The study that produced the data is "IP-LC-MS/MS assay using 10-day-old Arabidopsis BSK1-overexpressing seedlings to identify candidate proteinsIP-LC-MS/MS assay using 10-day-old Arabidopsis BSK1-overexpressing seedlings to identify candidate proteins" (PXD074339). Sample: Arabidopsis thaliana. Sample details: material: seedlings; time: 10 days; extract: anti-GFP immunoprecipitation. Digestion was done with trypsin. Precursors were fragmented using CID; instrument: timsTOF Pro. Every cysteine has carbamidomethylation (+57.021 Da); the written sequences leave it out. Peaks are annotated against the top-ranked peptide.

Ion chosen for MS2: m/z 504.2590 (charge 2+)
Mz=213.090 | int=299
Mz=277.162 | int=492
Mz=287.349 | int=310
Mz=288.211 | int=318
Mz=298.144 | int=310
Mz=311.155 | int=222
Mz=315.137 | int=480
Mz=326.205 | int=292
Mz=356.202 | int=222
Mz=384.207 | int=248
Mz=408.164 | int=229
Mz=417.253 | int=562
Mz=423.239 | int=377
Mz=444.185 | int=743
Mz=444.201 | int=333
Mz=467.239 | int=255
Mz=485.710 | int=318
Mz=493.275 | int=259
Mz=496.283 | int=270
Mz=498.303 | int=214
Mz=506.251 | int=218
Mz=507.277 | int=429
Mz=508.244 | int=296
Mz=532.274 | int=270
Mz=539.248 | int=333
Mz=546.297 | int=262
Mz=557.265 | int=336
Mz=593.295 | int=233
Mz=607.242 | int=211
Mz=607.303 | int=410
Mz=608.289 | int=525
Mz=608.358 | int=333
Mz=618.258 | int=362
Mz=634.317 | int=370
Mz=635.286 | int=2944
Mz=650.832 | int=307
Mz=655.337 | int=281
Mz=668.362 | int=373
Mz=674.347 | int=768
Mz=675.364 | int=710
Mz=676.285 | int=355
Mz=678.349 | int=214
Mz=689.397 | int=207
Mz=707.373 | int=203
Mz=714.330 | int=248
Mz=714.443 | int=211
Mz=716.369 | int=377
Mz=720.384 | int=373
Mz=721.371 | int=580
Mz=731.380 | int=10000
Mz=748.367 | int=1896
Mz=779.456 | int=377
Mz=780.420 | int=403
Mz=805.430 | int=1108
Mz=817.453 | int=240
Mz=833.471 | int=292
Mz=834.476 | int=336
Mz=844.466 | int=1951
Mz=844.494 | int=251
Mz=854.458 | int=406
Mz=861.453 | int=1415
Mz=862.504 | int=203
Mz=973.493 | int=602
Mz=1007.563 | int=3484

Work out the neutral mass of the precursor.
Applying (m/z − 1.00728) × 2 yields 1006.503 Da.

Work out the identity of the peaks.
288.211 is y2 +IR; 417.253 is y3 +E; 546.297 is y4 +E; 731.380 is y7 +GGA; 844.466 is y8 +I; 277.162 is b2 +YI; 315.137 is int. GGAE

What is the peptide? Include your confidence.
- YIGGAEEIR - 0.99

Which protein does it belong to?
Uncharacterized protein At3g28850 (At3g28850, Q9LH89), residues 324 to 332; it is shared, with other genes numbering 3.

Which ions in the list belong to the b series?
b2.